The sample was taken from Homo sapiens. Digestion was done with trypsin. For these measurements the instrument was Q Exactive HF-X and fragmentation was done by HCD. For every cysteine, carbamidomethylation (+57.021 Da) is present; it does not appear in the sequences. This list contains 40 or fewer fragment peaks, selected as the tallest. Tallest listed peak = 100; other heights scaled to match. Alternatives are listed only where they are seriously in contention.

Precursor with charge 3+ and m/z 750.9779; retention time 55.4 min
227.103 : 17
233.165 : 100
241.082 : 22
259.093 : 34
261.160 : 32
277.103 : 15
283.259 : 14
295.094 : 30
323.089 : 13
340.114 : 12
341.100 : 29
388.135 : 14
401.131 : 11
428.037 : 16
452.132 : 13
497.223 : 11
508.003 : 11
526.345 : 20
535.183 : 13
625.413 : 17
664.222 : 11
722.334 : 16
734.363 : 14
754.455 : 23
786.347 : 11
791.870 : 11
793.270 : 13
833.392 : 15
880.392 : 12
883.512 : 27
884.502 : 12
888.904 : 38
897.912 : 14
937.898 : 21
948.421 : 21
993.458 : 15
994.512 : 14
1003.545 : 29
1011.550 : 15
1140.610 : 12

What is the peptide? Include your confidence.
FLET[Phospho]DS[Phospho]EEEQEEVNEK[Label:2H(4)]K[Label:2H(4)]
Reliability: almost certain

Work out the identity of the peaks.
* 233.17 = a2
* 261.16 = b2
* 754.46 = y6
* 526.35 = y4
* 625.41 = y5
* 1011.55 = y8
* 734.36 = y12-H3PO4^2
* 388.14 = internal EEE
* 283.26 = y2
* 1140.61 = y9
* 791.87 = y13-H3PO4^2

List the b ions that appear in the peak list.
b2.

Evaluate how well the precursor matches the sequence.
m/z calculated: 750.9775. Resulting error: +0.6 ppm.

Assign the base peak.
m/z 233.165: a2, the first 2 residues (FL), charge 1+, minus CO.

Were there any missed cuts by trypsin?
Missed sites: 0.